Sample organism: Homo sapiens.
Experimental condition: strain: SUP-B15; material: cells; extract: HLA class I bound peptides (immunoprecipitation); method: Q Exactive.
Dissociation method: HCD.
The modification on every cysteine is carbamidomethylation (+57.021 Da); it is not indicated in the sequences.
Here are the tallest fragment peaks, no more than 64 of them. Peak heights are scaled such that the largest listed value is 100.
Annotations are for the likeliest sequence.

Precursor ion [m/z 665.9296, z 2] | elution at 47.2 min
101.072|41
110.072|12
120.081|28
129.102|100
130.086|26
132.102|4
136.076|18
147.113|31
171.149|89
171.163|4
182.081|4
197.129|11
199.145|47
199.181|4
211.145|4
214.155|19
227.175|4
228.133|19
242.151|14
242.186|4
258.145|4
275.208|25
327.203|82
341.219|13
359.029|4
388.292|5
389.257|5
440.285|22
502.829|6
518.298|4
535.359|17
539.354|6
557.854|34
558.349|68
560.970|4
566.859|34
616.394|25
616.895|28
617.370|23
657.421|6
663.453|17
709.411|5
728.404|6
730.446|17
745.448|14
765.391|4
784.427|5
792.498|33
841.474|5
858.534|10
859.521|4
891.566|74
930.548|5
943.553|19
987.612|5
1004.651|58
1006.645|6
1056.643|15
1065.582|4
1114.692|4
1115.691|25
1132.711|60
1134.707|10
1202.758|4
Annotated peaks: 147.113 = y1 | 275.208 = y2 | 388.292 = y3 | 535.359 = y4 | 663.453 = y5 | 792.498 = y6 | 891.566 = y7 | 1004.651 = y8 | 502.829 = y8^2+ | 1132.711 = y9 | 566.859 = y9^2+ | 616.394 = y10^2+ | 199.145 = b2 | 327.203 = b3 | 440.285 = b4 | 539.354 = b5 | 943.553 = b8 | 1056.643 = b9 | 129.102 = y1-18 | 130.086 = y1-17 | 987.612 = y8-17 | 1114.692 = y9-18 | 1115.691 = y9-17 | 557.854 = y9-18^2+ | 558.349 = y9-17^2+ | 171.149 = a2 | 657.421 = prec-17^2+ | 214.155 = int QI-28 | 228.133 = int VQ | 242.151 = int QI | 242.186 = int IK | 258.145 = int EK | 341.219 = int VQI | 389.257 = int KFI | 518.298 = int EKFI | 101.072 = Q immonium | 120.081 = F immonium | 616.895 = y10^2+ M+1
Call: VVQIVEKFIKK [high, 99%]
Mods: none | Mass error: +4.7 ppm | Explained intensity: 85% | Backbone bonds with an ion: 10 of 10 | Organism: Homo sapiens | Stretches of unproven order: none